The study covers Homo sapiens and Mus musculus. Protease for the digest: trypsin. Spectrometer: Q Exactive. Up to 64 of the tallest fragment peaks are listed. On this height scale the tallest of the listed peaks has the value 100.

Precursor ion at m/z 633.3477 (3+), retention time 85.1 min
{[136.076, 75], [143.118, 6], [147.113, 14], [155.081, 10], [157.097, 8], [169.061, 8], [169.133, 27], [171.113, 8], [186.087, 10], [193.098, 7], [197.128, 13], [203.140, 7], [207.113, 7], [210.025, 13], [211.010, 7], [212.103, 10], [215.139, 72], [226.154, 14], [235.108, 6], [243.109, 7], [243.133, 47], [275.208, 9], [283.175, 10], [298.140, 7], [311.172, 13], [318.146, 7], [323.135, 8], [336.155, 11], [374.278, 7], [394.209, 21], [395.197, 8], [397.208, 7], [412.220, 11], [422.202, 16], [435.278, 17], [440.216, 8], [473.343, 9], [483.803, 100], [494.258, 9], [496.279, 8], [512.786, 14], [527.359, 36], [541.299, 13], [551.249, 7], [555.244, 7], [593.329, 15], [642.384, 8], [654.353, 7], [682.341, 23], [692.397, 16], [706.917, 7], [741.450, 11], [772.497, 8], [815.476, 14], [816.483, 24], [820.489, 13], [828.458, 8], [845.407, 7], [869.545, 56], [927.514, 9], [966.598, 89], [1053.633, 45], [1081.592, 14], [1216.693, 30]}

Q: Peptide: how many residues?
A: The peptide has 18 residues.

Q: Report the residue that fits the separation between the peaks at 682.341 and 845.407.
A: Gap: 163.066 | Match: tyrosine (Y) | Residue mass: 163.063

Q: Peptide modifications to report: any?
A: Nope.

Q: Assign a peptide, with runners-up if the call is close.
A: LEEGGPVYSPPAEVVVKK [very high]

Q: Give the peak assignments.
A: 147.113 [y1], 275.208 [y2], 374.278 [y3], 473.343 [y4], 772.497 [y7], 869.545 [y8], 435.278 [y8 2+], 966.598 [y9], 483.803 [y9 2+], 1053.633 [y10], 1216.693 [y11], 706.917 [y13 2+], 828.458 [y16 2+], 243.133 [b2], 682.341 [b7], 845.407 [b8], 215.139 [a2], 155.081 [int. GP], 169.133 [int. PV-CO], 197.128 [int. PV], 212.103 [int. GGP], 298.140 [int. PAE], 311.172 [int. GGPV], 397.208 [int. PAEV], 494.258 [int. PPAEV], 496.279 [int. PAEVV], 593.329 [int. PPAEVV], 136.076 [imm Y]
Apparently also in the isolation window: GQGPGEVDPKVAL [z=2] - 186.087 [b2], 203.140 [y2], 243.109 [b3], 527.359 [y5], 642.384 [y6], 741.450 [y7], 927.514 [y9], 1081.592 [y11]